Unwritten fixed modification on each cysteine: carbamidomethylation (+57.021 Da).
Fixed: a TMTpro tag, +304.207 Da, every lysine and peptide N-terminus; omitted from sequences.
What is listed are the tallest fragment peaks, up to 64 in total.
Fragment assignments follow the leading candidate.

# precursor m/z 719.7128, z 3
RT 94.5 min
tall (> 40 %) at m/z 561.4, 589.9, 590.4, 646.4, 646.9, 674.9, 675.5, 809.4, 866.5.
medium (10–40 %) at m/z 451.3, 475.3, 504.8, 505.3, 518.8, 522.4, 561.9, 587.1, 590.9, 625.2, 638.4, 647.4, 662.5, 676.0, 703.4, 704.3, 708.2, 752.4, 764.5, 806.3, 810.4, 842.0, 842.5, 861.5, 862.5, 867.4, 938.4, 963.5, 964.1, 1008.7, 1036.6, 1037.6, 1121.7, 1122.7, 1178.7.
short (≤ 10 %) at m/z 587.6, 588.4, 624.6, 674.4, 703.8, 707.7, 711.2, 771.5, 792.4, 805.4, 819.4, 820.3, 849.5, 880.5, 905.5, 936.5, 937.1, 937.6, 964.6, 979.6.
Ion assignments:
y5	475.3
y6 +Y	638.4
y7 +N	752.4
y8 +G	809.4
y9 +G	866.5
y10 +I	979.6
y11 +G	1036.6
y11²⁺	518.8
b3 +AVI	588.4
b6 +GSE	861.5
b7 +F	1008.7
b7²⁺	504.8
b8 +I	1121.7
b8²⁺	561.4
b9 +G	1178.7
b9²⁺	589.9
b10²⁺ +I	646.4
b11²⁺ +G	674.9
b12²⁺ +G	703.4
b17²⁺	963.5
y8-NH3	792.4
y9-NH3	849.5
y17²⁺ or b14²⁺	842.0
y8 M+1	810.4
y9 M+1	867.4
y11 M+1	1037.6
b8 M+1	1122.7
Best match: AVIGSEFIGIGGNYDGAGR
Confidence: 0.99
Mods: only the fixed ones | Calculated monoisotopic mass: 2156.1187 Da | Cleavages seen: 11 of 18

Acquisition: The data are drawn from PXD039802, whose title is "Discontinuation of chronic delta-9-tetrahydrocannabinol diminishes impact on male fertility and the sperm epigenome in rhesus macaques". The analysed material came from Macaca mulatta. Sample conditions: run type: fraction series; material: seminal fluid; mixed conditions: pre-THC, moderate THC, heavy THC and post-discontinuation samples plus pooled reference. For digestion, trypsin was used. The peptides were measured on Orbitrap Fusion. The fragment scans are low resolution (about ±0.5 m/z).